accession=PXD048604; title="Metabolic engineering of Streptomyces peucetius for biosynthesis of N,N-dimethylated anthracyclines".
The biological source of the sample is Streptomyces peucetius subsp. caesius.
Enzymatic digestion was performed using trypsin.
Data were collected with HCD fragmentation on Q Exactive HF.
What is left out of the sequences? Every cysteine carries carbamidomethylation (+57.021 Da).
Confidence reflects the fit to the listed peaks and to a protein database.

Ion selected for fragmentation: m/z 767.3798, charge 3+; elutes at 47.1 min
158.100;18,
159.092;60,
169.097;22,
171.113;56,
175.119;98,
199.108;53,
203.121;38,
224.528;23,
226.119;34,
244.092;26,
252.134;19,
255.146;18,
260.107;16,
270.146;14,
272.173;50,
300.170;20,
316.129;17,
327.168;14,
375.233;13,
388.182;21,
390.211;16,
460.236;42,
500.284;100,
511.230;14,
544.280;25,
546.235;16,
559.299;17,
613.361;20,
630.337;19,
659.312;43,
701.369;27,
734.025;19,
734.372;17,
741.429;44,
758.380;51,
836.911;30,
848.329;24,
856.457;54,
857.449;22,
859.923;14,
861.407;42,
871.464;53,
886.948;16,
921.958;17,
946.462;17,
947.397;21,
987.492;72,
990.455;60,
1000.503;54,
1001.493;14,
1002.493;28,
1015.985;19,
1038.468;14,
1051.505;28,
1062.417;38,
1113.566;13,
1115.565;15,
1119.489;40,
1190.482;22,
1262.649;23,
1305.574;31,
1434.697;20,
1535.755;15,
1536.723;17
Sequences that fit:
  TPAGMAVHTGDFKMDQLPLDR, confident, 99%
Modified residues: none; Matched intensity: 40%; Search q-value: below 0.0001
Marked peaks: 171.113 is a(2), 175.119 is y(1), 199.108 is b(2), 226.119 is internal-PAG, 252.134 is b(3)-18, 260.107 is internal-AGM, 270.146 is b(3), 327.168 is b(4), 500.284 is y(4), 511.230 is b(6)-18, 613.361 is y(5), 741.429 is y(6), 836.911 is y(14)(2+), 856.457 is y(7), 921.958 is y(16)(2+), 987.492 is y(8), 1015.985 is y(18)(2+), 1038.468 is b(11), 1051.505 is y(19)(2+), 1262.649 is y(10), 1434.697 is y(12), 1535.755 is y(13)